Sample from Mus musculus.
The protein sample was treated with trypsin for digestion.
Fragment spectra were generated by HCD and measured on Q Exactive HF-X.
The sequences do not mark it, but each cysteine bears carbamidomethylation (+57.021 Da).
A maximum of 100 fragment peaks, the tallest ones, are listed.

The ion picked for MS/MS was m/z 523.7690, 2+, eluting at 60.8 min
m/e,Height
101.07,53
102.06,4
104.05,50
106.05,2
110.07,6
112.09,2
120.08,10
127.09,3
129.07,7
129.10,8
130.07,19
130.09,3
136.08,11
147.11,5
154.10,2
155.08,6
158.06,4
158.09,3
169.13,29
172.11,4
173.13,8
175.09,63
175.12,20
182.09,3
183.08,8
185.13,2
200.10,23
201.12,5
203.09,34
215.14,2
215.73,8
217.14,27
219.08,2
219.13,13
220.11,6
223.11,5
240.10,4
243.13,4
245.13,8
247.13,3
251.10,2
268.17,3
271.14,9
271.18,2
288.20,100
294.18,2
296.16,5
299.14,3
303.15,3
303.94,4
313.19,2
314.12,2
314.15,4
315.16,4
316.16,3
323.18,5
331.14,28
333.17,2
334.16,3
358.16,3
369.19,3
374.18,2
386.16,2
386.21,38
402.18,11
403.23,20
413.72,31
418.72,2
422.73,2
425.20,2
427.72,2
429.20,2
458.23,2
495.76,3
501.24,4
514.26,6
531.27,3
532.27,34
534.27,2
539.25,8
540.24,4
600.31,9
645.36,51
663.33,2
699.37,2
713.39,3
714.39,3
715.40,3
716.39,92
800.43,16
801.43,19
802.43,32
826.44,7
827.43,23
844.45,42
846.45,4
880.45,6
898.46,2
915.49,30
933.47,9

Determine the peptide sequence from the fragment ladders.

Precursor at m/z 523.7690 and 2+, hence neutral mass 1045.523 Da.

For the y series, read from the C-terminus and start from water plus a proton (19.018):
y1 175.12: +156.10 = R
y2 288.20: +113.08 = L/I
y3 403.23: +115.03 = D
y4 532.27: +129.04 = E
y5 645.36: +113.09 = L/I
y6 716.39: +71.03 = A
y7 844.45: +128.06 = Q
y8 915.49: +71.04 = A
From: last y ion; to: whole peptide (MH+); difference: 131.04 = M

Reading the b ions from the N-terminus, with a proton (1.007) as the start:
b2 203.09: +202.08 = a gap that could be A + M, or T + T
b3 331.14: +128.05 = Q
b4 402.18: +71.04 = A

The assignment is MAQALEDLR, and calculation gives its mass as 1045.523 Da. Note that the steps do not separate L from I.

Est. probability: 0.99
Fragment matches: 288.20 (y2); 716.39 (y6); 175.09 (a2); 101.07 (immonium Q); 645.36 (y5); 104.05 (immonium M); 844.45 (y7); 532.27 (y4); 203.09 (b2); 413.72 (y7-H2O^2); 915.49 (y8); 331.14 (b3); 200.10 (int(AQ)); 827.43 (y7-NH3); 175.12 (y1); 403.23 (y3); 402.18 (b4); 271.14 (int(AQA)); 826.44 (y7-H2O); 514.26 (y4-H2O); 323.18 (y5^2); 172.11 (int(AQ-CO)); 102.06 (immonium E); 243.13 (int(LE)); 158.09 (y1-NH3); 303.15 (a3); 358.16 (int(LED)); 898.46 (y8-NH3); 313.19 (int(QAL)); 271.18 (y2-NH3); 422.73 (y7^2); 429.20 (int(ALED)); 699.37 (y6-NH3); 185.13 (int(AL)); 374.18 (a4); 314.12 (b3-NH3); 215.14 (int(LE-CO)); 112.09 (immonium R-NH3)
Likely also present: IMSIVDPNR [z=2] - 245.13 (b2); 386.21 (y3); 501.24 (y4); 600.31 (y5); 713.39 (y6); 800.43 (y7)